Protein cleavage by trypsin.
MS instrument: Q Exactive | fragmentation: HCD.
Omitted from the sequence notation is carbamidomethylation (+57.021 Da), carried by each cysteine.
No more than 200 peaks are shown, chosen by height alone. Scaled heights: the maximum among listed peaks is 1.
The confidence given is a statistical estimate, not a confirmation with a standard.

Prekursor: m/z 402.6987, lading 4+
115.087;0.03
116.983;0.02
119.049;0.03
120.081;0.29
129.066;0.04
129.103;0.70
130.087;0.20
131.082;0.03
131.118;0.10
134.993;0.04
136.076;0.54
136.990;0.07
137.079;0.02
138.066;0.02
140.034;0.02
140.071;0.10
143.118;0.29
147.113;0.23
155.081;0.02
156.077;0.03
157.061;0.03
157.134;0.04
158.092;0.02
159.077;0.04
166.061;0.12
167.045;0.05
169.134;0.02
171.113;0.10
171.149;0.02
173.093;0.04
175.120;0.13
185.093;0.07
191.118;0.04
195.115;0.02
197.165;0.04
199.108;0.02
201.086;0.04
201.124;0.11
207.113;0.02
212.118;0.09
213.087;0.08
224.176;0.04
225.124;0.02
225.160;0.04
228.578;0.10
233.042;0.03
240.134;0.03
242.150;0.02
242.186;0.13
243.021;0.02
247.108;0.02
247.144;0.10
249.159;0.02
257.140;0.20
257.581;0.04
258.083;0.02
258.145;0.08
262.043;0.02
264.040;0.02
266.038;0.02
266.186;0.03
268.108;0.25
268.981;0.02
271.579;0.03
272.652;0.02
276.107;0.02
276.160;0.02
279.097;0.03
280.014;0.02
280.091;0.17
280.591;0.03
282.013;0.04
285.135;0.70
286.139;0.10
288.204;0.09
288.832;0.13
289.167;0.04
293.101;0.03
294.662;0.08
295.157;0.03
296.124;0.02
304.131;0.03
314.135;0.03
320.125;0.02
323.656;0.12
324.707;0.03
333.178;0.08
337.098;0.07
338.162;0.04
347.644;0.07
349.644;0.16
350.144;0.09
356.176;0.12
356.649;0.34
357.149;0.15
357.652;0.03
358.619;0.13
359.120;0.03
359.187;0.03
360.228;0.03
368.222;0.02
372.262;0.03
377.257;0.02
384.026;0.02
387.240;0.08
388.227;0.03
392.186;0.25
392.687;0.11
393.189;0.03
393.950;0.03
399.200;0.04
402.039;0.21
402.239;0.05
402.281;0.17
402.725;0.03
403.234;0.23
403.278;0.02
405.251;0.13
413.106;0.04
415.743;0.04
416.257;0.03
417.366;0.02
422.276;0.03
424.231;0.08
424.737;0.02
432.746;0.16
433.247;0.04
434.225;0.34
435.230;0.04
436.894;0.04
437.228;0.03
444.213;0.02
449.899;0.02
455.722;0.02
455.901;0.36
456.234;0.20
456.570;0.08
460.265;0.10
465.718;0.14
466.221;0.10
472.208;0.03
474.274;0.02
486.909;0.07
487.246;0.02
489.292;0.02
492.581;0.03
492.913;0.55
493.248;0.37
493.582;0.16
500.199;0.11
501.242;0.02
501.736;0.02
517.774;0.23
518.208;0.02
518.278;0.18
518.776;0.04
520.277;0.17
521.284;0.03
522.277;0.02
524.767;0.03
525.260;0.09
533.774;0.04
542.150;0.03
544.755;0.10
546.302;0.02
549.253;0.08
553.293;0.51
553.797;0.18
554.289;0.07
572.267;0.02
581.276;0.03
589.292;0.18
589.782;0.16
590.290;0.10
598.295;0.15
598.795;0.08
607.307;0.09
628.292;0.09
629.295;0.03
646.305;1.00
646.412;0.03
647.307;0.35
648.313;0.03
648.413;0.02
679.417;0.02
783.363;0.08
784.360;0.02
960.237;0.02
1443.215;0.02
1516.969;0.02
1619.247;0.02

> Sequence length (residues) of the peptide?
Length: 14 residues.

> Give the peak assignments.
120.081 -> F immonium, 129.103 -> y_1-H2O, 130.087 -> y_1-NH3, 136.076 -> Y immonium, 137.079 -> Y immonium+i, 147.113 -> y_1, 224.176 -> b_2-H2O, 225.160 -> b_2-NH3, 242.186 -> b_2, 258.145 -> y_2-H2O, 296.124 -> PDT-H2O internal, 314.135 -> PDT internal, 323.656 -> y_6²⁺, 333.178 -> y_3, 350.144 -> HPD internal, 377.257 -> a_3, 387.240 -> b_3-H2O, 388.227 -> b_3-NH3, 392.186 -> y_7²⁺, 392.687 -> y_7²⁺+i, 393.189 -> y_7²⁺+2i, 405.251 -> b_3, 434.225 -> y_4, 435.230 -> y_4+i, 465.718 -> y_8²⁺, 466.221 -> y_8²⁺+i, 500.199 -> PDTGE internal, 501.242 -> y_9²⁺, 520.277 -> b_4, 521.284 -> b_4+i, 544.755 -> y_10²⁺, 549.253 -> y_5, 607.307 -> b_5, 628.292 -> y_6-H2O, 629.295 -> y_6-H2O+i, 646.305 -> y_6, 647.307 -> y_6+i, 648.313 -> y_6+2i, 783.363 -> y_7, 784.360 -> y_7+i

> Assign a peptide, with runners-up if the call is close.
KLYDSAFHPDTGEK - almost certain, 99%

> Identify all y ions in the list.
y1, y3, y4, y5, y6, y7, y8, y9 and y10.

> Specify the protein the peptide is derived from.
Sideroflexin-2 (Sfxn2, Q925N2), residues 72 to 85.

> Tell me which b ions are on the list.
b2, b3, b4 and b5.

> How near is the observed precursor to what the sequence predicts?
Theoretical m/z 402.6980; mass error +1.8 ppm.